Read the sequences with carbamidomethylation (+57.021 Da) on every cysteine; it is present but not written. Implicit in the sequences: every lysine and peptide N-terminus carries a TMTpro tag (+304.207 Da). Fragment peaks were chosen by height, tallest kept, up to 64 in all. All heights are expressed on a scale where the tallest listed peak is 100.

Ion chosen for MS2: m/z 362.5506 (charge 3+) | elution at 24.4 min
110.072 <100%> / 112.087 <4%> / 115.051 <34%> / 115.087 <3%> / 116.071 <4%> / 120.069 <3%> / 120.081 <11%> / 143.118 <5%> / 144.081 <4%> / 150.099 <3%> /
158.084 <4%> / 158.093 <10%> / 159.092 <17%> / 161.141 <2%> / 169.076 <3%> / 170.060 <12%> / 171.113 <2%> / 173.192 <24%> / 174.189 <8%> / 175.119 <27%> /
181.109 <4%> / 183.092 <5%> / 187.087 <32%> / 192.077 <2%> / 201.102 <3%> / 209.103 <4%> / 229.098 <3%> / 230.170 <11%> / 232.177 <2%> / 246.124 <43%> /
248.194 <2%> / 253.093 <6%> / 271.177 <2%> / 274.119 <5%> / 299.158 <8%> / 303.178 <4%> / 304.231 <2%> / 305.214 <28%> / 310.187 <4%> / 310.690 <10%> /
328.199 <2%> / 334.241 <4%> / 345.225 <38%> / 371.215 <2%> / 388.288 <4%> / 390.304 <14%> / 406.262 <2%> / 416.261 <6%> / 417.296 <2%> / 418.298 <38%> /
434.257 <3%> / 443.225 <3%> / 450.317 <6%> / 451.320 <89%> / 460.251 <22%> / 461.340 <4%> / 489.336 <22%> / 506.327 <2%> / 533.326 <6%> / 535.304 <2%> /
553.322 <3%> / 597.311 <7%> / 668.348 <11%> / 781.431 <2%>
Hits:
1. LAHDGLR, almost certain, 99%
Mods: only the fixed ones
Error: -1.3 ppm
Explained peaks: 175.119 = y1 +R | 345.225 = y3 +GL | 460.251 = y4 +D | 597.311 = y5 +H | 299.158 = y5(2+) | 668.348 = y6 +A | 418.298 = b1 +L | 489.336 = b2 +A | 371.215 = b4(2+) +HD | 158.093 = y1-NH3 | 271.177 = y2-NH3 | 328.199 = y3-NH3 | 443.225 = y4-NH3 | 390.304 = a1 | 461.340 = a2 | 143.118 = GL-CO internal | 171.113 = GL internal | 181.109 = AH-CO internal | 209.103 = AH internal | 253.093 = HD internal | 110.072 = Imm-H | 112.087 = Imm-R-NH3 | 305.214 = intact tag

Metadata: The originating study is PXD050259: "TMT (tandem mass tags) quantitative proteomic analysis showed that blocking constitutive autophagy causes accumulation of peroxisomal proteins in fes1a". Sample organism: Arabidopsis thaliana. The sample: material: seedlings; medium: MS solid medium. Enzyme: trypsin. Mass spectrometer Q Exactive HF, fragmentation HCD.